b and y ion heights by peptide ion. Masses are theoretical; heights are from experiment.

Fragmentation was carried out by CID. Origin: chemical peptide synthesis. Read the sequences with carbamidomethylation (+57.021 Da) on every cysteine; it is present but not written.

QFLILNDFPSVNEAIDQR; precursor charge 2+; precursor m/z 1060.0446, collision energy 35
303.178	4	y2
389.218	6	b3
418.204	9	y3
502.302	4	b4
531.289	5	y4
602.326	8	y5
615.386	3	b5
695.833	2	y12++
729.429	2	b6
731.368	7	y6
809.397	6	y14++
844.456	8	b7
845.411	31	y7
865.939	2	y15++
922.481	4	y16++
944.480	5	y8
991.525	13	b8
996.015	3	y17++
1031.512	9	y9
1128.564	100	y10
1175.609	1	b10
1274.678	5	b11
1275.633	34	y11
1388.721	1	b12
1390.660	16	y12
1504.703	23	y13
1517.763	2	b13
1588.801	2	b14
1617.787	14	y14
1701.885	4	b15
1730.871	3	y15
1816.912	3	b16
1944.970	1	b17

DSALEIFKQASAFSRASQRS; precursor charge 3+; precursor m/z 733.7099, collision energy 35
274.103	5	b3
387.187	4	b4
452.742	1	b8++
469.744	3	y8++
477.242	2	y4
505.262	3	y9++
516.230	9	b5
516.772	2	b9++
548.279	7	y5
552.290	1	b10++
584.297	10	y11++
595.806	2	b11++
629.314	7	b6
631.325	3	b12++
648.326	34	y12++
704.380	17	y6
712.374	25	y13++
776.383	5	b7
785.908	98	y14++
791.412	1	y7
826.426	2	b15++
842.450	90	y15++
861.944	1	b16++
906.971	100	y16++
963.513	30	y17++
999.032	14	y18++
1032.536	2	b9
1103.573	1	b10
1167.587	2	y11

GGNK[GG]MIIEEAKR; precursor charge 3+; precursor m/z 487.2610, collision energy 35
175.119	10	y1
187.629	7	y3++
229.093	7	b3
252.150	3	y4++
303.214	3	y2
316.672	14	y5++
358.181	10	b6++
373.214	34	y6++
374.251	24	y3
414.723	7	b7++
429.756	52	y7++
471.231	34	b4
479.245	38	b8++
495.276	24	y8++
503.294	28	y4
543.766	3	b9++
602.271	38	b5
616.345	28	y9++
632.336	65	y5
643.332	7	b11++
673.366	100	y10++
701.877	3	y11++
715.356	24	b6
745.420	24	y6
828.440	7	b7

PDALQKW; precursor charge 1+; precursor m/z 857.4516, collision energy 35
284.124	13	b3
333.192	5	y2
397.208	16	b4
461.251	7	y3
525.267	66	b5
574.335	4	y4
645.372	55	y5
653.362	100	b6
760.399	3	y6

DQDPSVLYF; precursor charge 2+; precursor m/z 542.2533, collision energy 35
166.086	38	y1
244.093	4	b2
329.150	40	y2
359.120	8	b3
442.234	76	y3
456.173	3	b4
642.273	72	b6
725.387	3	y6
755.357	47	b7
840.414	37	y7
918.420	100	b8

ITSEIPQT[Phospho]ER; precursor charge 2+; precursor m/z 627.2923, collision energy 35
215.139	3	b2
302.171	1	b3
304.162	4	y2
412.189	2	y6++
431.214	19	b4
476.710	1	y7++
485.176	2	y3
520.226	12	y8++
544.298	32	b5
570.750	4	y9++
613.234	3	y4
710.287	100	y5
769.409	2	b7
823.371	12	y6
952.414	1	y7
1039.446	9	y8
1079.466	1	b9

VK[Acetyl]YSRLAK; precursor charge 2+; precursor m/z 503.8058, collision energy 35
147.113	2	y1
218.150	4	y2
270.181	31	b2
331.234	3	y3
338.692	5	b5++
395.235	11	b6++
430.753	9	b7++
433.245	5	b3
454.272	46	y7++
487.335	4	y4
574.367	19	y5
676.378	8	b5
737.430	100	y6
789.462	11	b6
860.499	39	b7
907.536	3	y7

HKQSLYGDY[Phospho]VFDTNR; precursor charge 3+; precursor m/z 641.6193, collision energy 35
266.161	4	b2
289.162	3	y2
326.656	2	y5++
376.190	4	y6++
379.203	4	b6++
390.210	44	y3
394.220	7	b3
407.714	2	b7++
465.227	43	b8++
481.252	2	b4
497.705	3	y7++
505.237	48	y4
555.219	7	y8++
583.729	14	y9++
586.742	35	b9++
594.336	18	b5
636.276	24	b10++
652.305	100	y5
665.261	37	y10++
709.811	24	b11++
721.803	3	y11++
751.373	35	y6
757.399	24	b6
765.319	1	y12++
767.324	44	b12++
814.421	6	b7
817.848	3	b13++
829.348	4	y13++
874.869	6	b14++
893.396	11	y14++
929.448	3	b8
994.403	22	y7
1109.430	7	y8
1166.451	12	y9
1172.477	3	b9
1271.546	2	b10
1329.515	2	y10

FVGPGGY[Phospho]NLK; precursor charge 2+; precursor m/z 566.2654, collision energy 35
247.144	10	b2
304.166	5	b3
366.160	1	y6++
401.218	1	b4
414.686	22	y7++
443.197	100	y8++
458.240	2	b5
515.261	1	b6
617.269	1	y4
674.291	3	y5
731.312	6	y6
828.365	14	y7
885.387	51	y8
984.455	2	y9
985.418	3	b9

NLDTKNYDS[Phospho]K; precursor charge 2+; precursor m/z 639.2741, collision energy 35
228.134	7	b2
314.111	9	y2
343.161	6	b3
429.138	2	y3
444.209	5	b4
468.197	7	y7++
482.722	3	b8++
525.711	6	y8++
566.221	12	b9++
572.304	22	b5
582.253	100	y9++
592.201	13	y4
686.347	3	b6
706.244	7	y5
834.339	3	y6
849.410	4	b7
935.387	13	y7
964.437	19	b8
1050.414	13	y8
1131.435	2	b9

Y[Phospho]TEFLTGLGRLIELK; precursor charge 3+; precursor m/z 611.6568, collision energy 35
260.197	8	y2
345.085	24	b2
386.258	1	y6++
389.239	3	y3
414.769	10	y7++
471.311	3	y8++
474.127	6	b3
499.821	25	y9++
502.324	4	y4
550.345	56	y10++
621.196	4	b4
666.323	3	b11++
680.422	78	y12++
722.865	4	b12++
734.280	9	b5
744.943	100	y13++
771.509	2	y6
787.387	5	b13++
795.467	16	y14++
828.530	1	y7
835.327	4	b6
843.929	3	b14++

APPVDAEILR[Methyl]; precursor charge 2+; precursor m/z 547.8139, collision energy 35
169.097	8	b2
189.135	2	y1
266.150	2	b3
302.219	2	y2
365.218	5	b4
415.303	3	y3
463.769	52	y8++
480.245	6	b5
512.295	54	y9++
615.382	7	y5
680.325	1	b7
730.409	13	y6
793.409	2	b8
829.478	6	y7
906.493	2	b9
926.531	100	y8